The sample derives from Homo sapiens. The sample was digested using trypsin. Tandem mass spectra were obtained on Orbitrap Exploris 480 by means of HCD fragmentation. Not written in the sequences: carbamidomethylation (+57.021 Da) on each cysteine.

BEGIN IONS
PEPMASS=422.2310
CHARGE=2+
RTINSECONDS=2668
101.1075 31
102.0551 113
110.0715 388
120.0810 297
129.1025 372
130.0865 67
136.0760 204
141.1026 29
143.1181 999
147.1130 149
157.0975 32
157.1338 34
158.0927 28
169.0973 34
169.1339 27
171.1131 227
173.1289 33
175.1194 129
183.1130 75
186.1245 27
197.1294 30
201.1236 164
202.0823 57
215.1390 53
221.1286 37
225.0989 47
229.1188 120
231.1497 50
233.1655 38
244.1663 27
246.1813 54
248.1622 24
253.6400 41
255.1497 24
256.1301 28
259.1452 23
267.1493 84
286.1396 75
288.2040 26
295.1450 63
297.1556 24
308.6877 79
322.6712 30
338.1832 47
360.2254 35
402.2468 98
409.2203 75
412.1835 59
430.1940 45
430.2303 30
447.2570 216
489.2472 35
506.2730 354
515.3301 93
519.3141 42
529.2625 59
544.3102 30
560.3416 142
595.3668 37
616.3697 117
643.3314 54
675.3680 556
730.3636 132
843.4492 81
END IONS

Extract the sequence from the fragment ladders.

The precursor, m/z 422.2310 with charge state 2+, has neutral mass 842.447 Da.

y series, C-terminal end first, starting from the mass of water plus a proton (19.018):
y1 175.1194: +156.1016 = R
y3 409.2203: +234.1009 = possibly A + Y, or F + S, or H + P
y5 643.3314: +234.1111 = possibly A + Y, or F + S, or H + P
y6 730.3636: +87.0322 = S
Mass difference, last y ion to MH+: 113.09 = L/I

b ladder as read from the N-terminus, with a proton (1.007) as the base:
b2 201.1236: +200.1163 = possibly L/I + S, or T + V
b3 338.1832: +137.0596 = H
b5 506.2730: +168.0898 = possibly A + P
Delta (MH+ - H2O - last b): 319.17 = possibly R + Y

Across the two ladders, b 338.1832 to the complement of y 409.2203: 97.06 = P
Across the two ladders, b 506.2730 to the complement of y 409.2203: 71.03 = A
Across the two ladders, b 506.2730 to the complement of y 175.1194: 163.07 = Y

The peptide that matches is LSHPAYR, with a calculated mass of 842.440 Da. The ladders do not distinguish L from I.

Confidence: 90%
Peak annotations: 110.0715 [immonium H], 136.0760 [immonium Y], 158.0927 [y1-NH3], 173.1289 [a2], 175.1194 [y1], 183.1130 [b2-H2O], 201.1236 [b2], 253.6400 [b5++], 338.1832 [b3], 409.2203 [y3], 489.2472 [y4-NH3], 506.2730 [b5], 643.3314 [y5], 730.3636 [y6], 843.4492 [precursor]